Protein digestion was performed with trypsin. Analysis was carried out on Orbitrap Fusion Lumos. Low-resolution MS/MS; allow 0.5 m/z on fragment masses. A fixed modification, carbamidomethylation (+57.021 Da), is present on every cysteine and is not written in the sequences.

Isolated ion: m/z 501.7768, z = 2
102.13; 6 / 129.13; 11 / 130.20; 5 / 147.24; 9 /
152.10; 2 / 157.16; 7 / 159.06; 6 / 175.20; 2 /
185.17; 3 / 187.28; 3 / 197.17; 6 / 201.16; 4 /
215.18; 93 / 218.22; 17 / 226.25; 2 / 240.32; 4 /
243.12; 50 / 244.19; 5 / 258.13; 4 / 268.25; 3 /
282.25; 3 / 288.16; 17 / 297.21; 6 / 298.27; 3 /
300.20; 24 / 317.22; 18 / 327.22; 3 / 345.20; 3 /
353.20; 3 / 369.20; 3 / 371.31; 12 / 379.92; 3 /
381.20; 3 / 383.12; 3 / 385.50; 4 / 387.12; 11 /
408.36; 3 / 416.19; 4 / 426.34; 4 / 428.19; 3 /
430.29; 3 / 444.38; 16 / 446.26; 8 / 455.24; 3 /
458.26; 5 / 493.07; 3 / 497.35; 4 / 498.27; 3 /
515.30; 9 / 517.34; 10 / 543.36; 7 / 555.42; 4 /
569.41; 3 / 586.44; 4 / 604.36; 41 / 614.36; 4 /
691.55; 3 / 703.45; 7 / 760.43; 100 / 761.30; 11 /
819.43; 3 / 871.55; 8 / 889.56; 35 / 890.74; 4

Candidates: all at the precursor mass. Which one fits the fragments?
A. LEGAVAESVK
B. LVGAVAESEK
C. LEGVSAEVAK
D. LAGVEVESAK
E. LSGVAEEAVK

Pick C, LEGVSAEVAK. A count of matched b and y ions gives 8 for A, 3 for B, 12 for C, 7 for D and 8 for E.

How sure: 99%
Peak assignments: {"129.13": "y1-H2O", "147.24": "y1", "201.16": "y2-NH3", "215.18": "a2", "218.22": "y2", "243.12": "b2", "282.25": "b3-H2O", "300.20": "b3", "317.22": "y3", "371.31": "a4", "381.20": "b4-H2O", "446.26": "y4", "458.26": "a5", "517.34": "y5", "586.44": "y6-H2O", "604.36": "y6", "703.45": "y7", "760.43": "y8", "761.30": "y8 M+1", "871.55": "y9-H2O", "889.56": "y9", "890.74": "y9 M+1"}